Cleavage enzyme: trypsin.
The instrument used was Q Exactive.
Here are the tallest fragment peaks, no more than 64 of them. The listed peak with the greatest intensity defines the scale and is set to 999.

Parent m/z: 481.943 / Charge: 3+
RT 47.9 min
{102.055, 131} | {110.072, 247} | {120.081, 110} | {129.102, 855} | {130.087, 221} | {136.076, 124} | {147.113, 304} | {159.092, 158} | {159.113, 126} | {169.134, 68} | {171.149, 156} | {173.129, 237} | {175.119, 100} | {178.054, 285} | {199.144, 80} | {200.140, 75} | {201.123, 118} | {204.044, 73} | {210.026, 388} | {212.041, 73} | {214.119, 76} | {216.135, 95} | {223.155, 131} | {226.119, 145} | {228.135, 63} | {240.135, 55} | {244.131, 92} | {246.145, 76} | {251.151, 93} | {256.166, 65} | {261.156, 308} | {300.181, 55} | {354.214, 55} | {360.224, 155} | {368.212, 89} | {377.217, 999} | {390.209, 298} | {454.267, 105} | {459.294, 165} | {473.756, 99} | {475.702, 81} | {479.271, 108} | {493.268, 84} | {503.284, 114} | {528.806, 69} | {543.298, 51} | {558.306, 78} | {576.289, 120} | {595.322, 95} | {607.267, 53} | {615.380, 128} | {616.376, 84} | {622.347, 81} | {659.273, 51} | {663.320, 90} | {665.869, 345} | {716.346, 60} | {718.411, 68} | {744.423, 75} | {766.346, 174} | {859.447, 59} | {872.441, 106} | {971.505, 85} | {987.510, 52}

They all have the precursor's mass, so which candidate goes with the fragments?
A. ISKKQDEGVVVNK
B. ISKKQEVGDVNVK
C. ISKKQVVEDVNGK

Pick A, ISKKQDEGVVVNK.

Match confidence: near certain, 99%
What each peak is:
- y1-H2O, 129.102
- y12++, 665.869
- y2, 261.156
- y1, 147.113
- a2, 173.129
- y1-NH3, 130.087
- y4, 459.294
- y3, 360.224
- immonium E, 102.055
- y6, 615.380
- b2, 201.123
- y2-NH3, 244.131
- b9++, 493.268
- y11++, 622.347
- y10++, 558.306
- y7, 744.423
- int. GVV, 256.166
- y8, 859.447
- y9, 987.510